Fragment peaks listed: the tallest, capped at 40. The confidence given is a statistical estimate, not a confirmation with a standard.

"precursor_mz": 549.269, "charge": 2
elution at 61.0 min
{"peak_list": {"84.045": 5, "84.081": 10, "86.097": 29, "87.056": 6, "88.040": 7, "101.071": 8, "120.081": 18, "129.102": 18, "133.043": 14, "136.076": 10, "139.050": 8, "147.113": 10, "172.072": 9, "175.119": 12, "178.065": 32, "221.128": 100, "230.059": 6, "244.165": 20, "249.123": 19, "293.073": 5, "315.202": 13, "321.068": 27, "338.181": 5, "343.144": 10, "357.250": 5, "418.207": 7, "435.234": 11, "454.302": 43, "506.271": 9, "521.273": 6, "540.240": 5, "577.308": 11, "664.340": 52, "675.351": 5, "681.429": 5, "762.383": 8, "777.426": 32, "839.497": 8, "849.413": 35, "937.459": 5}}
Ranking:
  TFSSCSAVAPK, probability 0.99
Elemental formula: C47H76N12O16S | Bond coverage: 6 of 10 | Observed mass: 1096.523 Da
Ions assigned:
  84.081 immonium K-NH3
  120.081 immonium F
  129.102 y1-H2O
  147.113 y1
  221.128 a2
  244.165 y2
  249.123 b2
  315.202 y3
  338.181 y7++
  675.351 y7
  762.383 y8
  849.413 y9

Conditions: The study's record names Homo sapiens and Mus musculus. Cleavage enzyme: trypsin. Data acquired on Q Exactive.